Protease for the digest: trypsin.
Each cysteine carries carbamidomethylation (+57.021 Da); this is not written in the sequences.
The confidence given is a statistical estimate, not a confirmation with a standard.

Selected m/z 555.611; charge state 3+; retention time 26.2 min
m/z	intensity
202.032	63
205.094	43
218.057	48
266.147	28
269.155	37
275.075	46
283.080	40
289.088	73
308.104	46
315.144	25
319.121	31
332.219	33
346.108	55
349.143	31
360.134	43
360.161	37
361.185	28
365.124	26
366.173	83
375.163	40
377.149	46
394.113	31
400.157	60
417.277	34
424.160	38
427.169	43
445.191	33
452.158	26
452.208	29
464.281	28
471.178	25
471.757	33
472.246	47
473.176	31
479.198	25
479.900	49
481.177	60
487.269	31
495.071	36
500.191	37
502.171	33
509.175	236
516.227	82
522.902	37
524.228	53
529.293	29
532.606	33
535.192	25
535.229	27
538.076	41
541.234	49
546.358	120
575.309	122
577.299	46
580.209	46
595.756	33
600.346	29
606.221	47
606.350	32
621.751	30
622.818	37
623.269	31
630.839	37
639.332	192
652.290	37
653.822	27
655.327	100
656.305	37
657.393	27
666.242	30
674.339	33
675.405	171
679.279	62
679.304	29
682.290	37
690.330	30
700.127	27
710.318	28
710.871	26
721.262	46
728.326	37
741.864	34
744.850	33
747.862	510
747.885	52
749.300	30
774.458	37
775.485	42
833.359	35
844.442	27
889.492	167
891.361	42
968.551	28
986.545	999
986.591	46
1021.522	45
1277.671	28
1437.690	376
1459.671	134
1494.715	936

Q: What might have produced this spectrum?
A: AVGCGAYPDVETIGKK
Confidence: 99%
Runners-up: n/a

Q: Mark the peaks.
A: y5 546.358; y6 675.405; y7 774.458; y8 889.492; y9 986.545; y10^2 575.309; y12 1277.671; y12^2 639.332; y13 1437.690; y13^3 479.900; y14 1494.715; y14^2 747.862; b5 445.191; b6 516.227; b7 679.279; b9 891.361; y6-H2O 657.393; y9-H2O 968.551; b5-H2O 427.169; int(GC) 218.057; int(CGAY) 452.158; int(PDVETI) 655.327